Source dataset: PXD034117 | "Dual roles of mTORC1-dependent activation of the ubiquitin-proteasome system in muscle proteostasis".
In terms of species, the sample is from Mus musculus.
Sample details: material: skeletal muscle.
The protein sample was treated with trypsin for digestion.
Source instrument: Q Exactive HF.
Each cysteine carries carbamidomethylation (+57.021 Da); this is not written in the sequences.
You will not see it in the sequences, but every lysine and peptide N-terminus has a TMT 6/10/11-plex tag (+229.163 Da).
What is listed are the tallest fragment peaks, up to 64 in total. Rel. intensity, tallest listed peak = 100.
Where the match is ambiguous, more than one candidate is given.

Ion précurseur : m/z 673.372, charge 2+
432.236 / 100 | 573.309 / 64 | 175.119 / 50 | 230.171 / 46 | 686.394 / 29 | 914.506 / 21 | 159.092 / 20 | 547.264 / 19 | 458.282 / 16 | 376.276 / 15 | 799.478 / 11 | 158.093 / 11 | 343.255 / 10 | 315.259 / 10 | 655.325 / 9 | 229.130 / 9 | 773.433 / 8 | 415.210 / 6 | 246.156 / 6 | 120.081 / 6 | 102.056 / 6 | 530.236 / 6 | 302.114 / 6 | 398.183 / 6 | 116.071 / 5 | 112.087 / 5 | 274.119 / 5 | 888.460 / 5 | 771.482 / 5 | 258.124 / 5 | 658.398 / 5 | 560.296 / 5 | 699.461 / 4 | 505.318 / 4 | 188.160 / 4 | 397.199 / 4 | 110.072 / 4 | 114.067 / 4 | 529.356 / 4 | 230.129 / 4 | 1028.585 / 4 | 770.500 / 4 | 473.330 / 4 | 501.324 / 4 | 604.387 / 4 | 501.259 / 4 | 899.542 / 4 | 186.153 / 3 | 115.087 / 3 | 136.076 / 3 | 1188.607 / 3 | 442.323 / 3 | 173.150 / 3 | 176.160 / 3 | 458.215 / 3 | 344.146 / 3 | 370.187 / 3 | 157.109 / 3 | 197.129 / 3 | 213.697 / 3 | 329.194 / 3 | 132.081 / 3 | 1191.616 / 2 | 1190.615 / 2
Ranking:
#1 LDDLIN[Deamidated]WAR (99%)
Modified residues: deamidation on N6 | Calculated mass: 1344.7241 Da | Bond coverage: 8 of 8 | Source protein: NADH dehydrogenase [ubiquinone] iron-sulfur protein 7, mitochondrial (Ndufs7, Q9DC70) | Protein positions: 78-86 | Organism: Mus musculus | Order not shown by the fragments: none
What each peak is: 112.087 -> immonium R-NH3, 157.109 -> y1-H2O, 158.093 -> y1-NH3, 159.092 -> immonium W, 175.119 -> y1, 229.130 -> y2-NH3, 230.129 -> internal-WA-CO, 230.171 -> intact tag, 246.156 -> y2, 258.124 -> internal-WA, 274.119 -> internal-N[Deamidated]W-CO, 302.114 -> internal-N[Deamidated]W, 315.259 -> a1, 343.255 -> b1, 344.146 -> internal-DDL, 415.210 -> y3-NH3, 432.236 -> y3, 458.282 -> b2, 530.236 -> y4-NH3, 547.264 -> y4, 573.309 -> b3, 658.398 -> a4, 686.394 -> b4, 771.482 -> a5, 773.433 -> y6, 799.478 -> b5, 888.460 -> y7, 914.506 -> b6